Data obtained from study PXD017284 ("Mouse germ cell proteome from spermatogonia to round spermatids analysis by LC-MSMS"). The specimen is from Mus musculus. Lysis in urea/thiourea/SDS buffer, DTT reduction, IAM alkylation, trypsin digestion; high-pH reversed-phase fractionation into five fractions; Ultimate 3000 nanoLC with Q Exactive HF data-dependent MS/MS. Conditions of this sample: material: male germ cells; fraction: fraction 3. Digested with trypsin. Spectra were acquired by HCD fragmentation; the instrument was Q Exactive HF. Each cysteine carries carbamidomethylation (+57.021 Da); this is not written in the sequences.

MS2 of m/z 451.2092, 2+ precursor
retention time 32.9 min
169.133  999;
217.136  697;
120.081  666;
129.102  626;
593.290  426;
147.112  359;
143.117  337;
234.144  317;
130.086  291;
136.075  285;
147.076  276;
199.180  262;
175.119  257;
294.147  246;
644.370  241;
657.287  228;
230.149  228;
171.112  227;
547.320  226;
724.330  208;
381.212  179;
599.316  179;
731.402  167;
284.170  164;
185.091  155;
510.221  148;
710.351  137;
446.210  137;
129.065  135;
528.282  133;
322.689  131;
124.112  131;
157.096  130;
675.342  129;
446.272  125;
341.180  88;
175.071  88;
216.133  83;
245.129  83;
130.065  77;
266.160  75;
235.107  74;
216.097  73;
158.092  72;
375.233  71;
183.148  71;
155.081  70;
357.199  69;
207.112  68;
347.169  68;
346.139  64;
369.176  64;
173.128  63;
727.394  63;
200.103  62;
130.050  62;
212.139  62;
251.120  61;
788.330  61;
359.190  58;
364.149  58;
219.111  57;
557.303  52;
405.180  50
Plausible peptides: {"IMFSEM[Oxidation]K": "95%"}
Chemical formula: C39H64N8O12S2
Calculated mass: 900.4085 Da
Matched intensity: 39%
Order taken from the database: S4-E5
Peak identities:
imm. F 120.081
y1-H2O 129.102
y1-NH3 130.086
y1 147.112
a2 217.136
y2-CH4SO 230.149
b2 245.129
y2 294.147
internal FSE-H2O 346.139
y3-CH4SO 359.190
internal FSE 364.149
y3-H2O 405.180
y4 510.221
y5-CH4SO 593.290
y5 657.287
y6-CH4SO 724.330
y6 788.330